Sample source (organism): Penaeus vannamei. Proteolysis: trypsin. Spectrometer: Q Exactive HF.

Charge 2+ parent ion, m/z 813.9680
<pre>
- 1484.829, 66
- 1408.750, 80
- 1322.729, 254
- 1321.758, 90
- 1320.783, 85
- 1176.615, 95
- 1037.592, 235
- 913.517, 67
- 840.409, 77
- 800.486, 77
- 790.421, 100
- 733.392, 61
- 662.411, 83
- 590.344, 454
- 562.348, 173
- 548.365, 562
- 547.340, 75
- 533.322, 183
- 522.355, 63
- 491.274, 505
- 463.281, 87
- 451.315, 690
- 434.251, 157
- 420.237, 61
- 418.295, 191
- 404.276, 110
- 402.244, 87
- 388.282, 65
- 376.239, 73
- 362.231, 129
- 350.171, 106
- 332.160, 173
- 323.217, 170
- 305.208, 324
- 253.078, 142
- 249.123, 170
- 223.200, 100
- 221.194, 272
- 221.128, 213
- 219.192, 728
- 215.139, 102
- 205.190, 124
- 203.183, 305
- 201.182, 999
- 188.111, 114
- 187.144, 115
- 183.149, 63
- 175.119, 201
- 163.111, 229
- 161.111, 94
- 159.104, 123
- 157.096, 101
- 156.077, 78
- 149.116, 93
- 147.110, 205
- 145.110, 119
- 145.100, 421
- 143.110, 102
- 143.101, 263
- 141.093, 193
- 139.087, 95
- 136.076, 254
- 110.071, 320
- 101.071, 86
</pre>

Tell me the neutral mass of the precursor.
1625.921 Da, from (m/z − 1.00728) × 2.

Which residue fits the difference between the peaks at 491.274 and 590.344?
Between the peaks lies a gap of 99.070, matching valine (V), for which the residue mass is 99.068.

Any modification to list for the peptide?
Yes. To report: an iTRAQ 8-plex tag on the N-terminus and an iTRAQ 8-plex tag on K9.

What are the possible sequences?
[+304.2054]-GEVPLFNDK[+304.2054]
How sure: high, 95%

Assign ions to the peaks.
| m/z | ion |
|---|---|
| 362.231 | b1 |
| 451.315 | y1 |
| 463.281 | a2 |
| 491.274 | b2 |
| 562.348 | a3 |
| 590.344 | b3 |
| 800.486 | b5 |
| 1037.592 | y6 |
| 1176.615 | b8 |

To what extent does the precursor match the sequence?
That is an error of -1.5 ppm, since the calculated m/z is 813.9692.

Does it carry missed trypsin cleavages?
Missed sites: 0.

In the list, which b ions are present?
b1, b2, b3, b5 and b8.

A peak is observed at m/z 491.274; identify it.
At m/z 491.274 the ion is b2, which denotes the first 2 residues (GE), charge 1+.